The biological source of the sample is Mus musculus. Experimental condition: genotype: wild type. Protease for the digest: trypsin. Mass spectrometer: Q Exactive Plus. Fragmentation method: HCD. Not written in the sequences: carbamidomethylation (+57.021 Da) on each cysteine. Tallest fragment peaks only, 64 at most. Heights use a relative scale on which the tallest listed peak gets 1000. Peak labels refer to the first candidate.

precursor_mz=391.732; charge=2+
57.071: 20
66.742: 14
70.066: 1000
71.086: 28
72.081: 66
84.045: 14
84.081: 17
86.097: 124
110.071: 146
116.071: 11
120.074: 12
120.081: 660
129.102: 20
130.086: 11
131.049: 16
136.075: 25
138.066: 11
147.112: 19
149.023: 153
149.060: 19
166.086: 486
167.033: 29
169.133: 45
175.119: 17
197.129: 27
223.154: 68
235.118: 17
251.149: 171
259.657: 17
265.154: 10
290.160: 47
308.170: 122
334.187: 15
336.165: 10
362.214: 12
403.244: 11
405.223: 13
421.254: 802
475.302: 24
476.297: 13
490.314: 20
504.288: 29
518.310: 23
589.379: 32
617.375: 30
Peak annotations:
ion	m/z
y1	166.086
y2	265.154
b2	251.149
b3	308.170
b4	421.254
b5	518.310
b5^2+	259.657
b6	617.375
b3-H2O	290.160
b4-H2O	403.244
a2	223.154
a5	490.314
a6	589.379
int. PV-CO	169.133
int. PV	197.129
imm(P)	70.066
imm(V)	72.081
imm(L/I)	86.097
imm(H)	110.071
imm(F)	120.081
Proposed sequence: HLGLPVF
Confidence in the match: 95%
PTMs: none | Formula: C39H59N9O8 | Theoretical neutral mass: 781.4487 Da | Explained intensity: 87% | Cleavages seen: 5 of 6 | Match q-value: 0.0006 | Organism: Mus musculus | Neutral mass: 781.449 Da | Cleavage: one end was not made by the enzyme